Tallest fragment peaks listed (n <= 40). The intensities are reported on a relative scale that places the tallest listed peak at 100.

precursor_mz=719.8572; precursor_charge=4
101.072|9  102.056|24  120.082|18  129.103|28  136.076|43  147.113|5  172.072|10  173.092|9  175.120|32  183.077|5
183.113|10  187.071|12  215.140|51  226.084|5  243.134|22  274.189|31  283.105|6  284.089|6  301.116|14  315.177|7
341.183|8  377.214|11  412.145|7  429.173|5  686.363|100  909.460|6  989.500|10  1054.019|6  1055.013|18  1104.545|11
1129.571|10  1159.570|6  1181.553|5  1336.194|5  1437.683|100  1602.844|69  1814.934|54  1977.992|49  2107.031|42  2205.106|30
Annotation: y1 at 175.120, y2 at 274.189, y5 at 686.363, y8 at 1104.545, y12 at 1602.844, y14 at 1814.934, y15 at 1977.992, y15^2+ at 989.500, y16 at 2107.031, y16^2+ at 1054.019, b2 at 243.134, a2 at 215.140, internal NG at 172.072, internal GE at 187.071, internal ENG-18 at 283.105, internal ENG at 301.116, internal PDK at 341.183, internal NGEQ at 429.173, imm(Q) at 101.072, imm(E) at 102.056, imm(F) at 120.082, imm(Y) at 136.076
Proposed peptide: IENGEQVEYPDKWLAFRDPWEVR
Assignment confidence: 90%
Modified residues: none
Chemical formula: C132H190N34O39
Calculated monoisotopic mass: 2875.3929 Da
Share of listed intensity explained: 70%
Bonds covered: 9 of 22
Order not shown by the fragments: I1-E2, N3-V7, P10-D11, K12-A15, F16-D18, P19-E21

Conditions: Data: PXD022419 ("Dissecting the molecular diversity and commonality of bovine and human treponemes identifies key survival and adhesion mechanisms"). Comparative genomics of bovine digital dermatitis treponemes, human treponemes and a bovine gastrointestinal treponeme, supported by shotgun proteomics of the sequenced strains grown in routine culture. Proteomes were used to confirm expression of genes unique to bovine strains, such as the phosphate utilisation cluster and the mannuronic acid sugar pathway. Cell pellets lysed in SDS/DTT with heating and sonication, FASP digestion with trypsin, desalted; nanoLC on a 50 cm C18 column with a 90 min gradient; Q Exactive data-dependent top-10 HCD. The proteins were cleaved with trypsin. The measurements were made on Q Exactive.